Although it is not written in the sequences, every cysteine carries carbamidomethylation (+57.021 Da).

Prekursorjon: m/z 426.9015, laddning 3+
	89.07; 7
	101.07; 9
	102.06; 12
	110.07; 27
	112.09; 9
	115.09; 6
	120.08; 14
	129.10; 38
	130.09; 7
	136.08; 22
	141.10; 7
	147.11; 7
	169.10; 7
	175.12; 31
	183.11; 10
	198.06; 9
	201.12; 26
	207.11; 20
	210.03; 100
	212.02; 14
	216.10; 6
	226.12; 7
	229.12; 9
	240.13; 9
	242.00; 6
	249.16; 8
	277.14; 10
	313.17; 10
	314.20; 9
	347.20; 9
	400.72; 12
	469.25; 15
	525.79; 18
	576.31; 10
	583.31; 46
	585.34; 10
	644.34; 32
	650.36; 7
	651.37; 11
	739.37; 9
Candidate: IDIHRPAQ[Deamidated]TAR, probability 95%
Formula: C54H91N19O17 | Calculated monoisotopic mass: 1277.6840 Da | Precursor error: -1.1 ppm | Matched intensity: 40% | Bond coverage: 7 of 10
Fragment matches: 110.07 is imm(H), 112.09 is imm(R-NH3), 175.12 is y1, 201.12 is a2, 229.12 is b2, 240.13 is b4++, 313.17 is y8+++, 347.20 is y3, 400.72 is y7++, 469.25 is y8++, 525.79 is y9++, 583.31 is y10++, 644.34 is y6

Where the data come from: Proteins were digested with trypsin. Tandem mass spectra were obtained on Q Exactive HF by means of HCD fragmentation.